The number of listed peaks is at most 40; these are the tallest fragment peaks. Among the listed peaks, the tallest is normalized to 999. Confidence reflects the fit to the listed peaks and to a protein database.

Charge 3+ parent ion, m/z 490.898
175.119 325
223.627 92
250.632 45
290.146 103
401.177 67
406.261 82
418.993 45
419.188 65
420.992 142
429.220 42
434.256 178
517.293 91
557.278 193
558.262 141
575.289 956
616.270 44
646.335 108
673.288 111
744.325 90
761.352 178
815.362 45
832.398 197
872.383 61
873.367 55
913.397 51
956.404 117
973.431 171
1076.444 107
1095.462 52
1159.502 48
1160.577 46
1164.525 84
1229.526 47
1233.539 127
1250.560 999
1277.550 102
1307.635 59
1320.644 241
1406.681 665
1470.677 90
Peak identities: 175.12 (y1), 290.15 (y2), 223.63 (y3^2+), 575.29 (y4), 761.35 (y6), 434.26 (b1), 429.22 (y3-NH3), 557.28 (y4-H2O), 558.26 (y4-NH3), 673.29 (y5-NH3), 744.33 (y6-NH3), 872.38 (y7-H2O), 873.37 (y7-NH3), 973.43 (y8-CH4SO), 517.29 (b2-CH4SO), 646.34 (b3-CH4SO), 832.40 (b5-CH4SO), 406.26 (a1), 1470.68 (parent), 401.18 (internal DER)
Proposed sequence: (+304.21)-EM(+15.99)EADERDR
How sure: high, 99%
Lower-ranked matches: none in contention
Chemical formula: C51[13C]7H96N16[15N]2O24S
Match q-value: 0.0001
Organism: Mus musculus

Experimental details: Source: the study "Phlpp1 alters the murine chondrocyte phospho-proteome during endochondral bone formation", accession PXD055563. Sample origin: Mus musculus. Experimental condition: material: chondrocytes; extract: total protein (unenriched); fraction: 10. The proteins had been digested by trypsin. These spectra were measured on Orbitrap Fusion Lumos.